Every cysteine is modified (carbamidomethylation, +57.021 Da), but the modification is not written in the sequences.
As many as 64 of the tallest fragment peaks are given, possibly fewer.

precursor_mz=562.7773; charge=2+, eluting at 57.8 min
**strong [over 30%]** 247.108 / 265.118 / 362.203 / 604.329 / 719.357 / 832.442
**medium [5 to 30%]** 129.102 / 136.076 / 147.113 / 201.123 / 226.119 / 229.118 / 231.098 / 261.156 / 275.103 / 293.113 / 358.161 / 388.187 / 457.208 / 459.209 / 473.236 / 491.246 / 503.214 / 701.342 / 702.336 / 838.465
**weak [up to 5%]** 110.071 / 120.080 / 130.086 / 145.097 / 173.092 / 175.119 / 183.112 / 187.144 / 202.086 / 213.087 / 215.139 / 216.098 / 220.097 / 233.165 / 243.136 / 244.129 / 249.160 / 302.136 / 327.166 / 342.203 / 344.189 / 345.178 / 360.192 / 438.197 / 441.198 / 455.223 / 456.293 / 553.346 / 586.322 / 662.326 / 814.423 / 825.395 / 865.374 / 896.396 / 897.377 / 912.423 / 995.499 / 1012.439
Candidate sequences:
1) EYIDLETNK 99%
Calculated monoisotopic mass: 1123.5397 Da; Matched intensity: 82%; Bond coverage: 8 of 8; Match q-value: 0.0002; Observed mass: 1123.540 Da; Order not fixed by the main ion series: none
Annotated peaks: 147.113 y1, 261.156 y2, 362.203 y3, 491.246 y4, 604.329 y5, 719.357 y6, 832.442 y7, 995.499 y8, 293.113 b2, 129.102 y1-18, 130.086 y1-17, 244.129 y2-17, 344.189 y3-18, 345.178 y3-17, 473.236 y4-18, 586.322 y5-18, 701.342 y6-18, 702.336 y6-17, 814.423 y7-18, 275.103 b2-18, 388.187 b3-18, 503.214 b4-18, 265.118 a2, 201.123 internal ID-28, 213.087 internal ET-18, 215.139 internal LE-28, 216.098 internal TN, 229.118 internal ID, 231.098 internal ET, 243.136 internal LE, 342.203 internal IDL, 358.161 internal DLE, 459.209 internal DLET, 136.076 immonium Y

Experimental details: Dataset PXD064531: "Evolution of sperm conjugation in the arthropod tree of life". Sample conditions: organism: Cuerna striata; material: spermatostyles (pooled from several males); extract: SDS-PAGE gel slice, in-gel tryptic digest; fraction: gel slice 3. The sample was digested using trypsin. Which instrument? Orbitrap Fusion Lumos.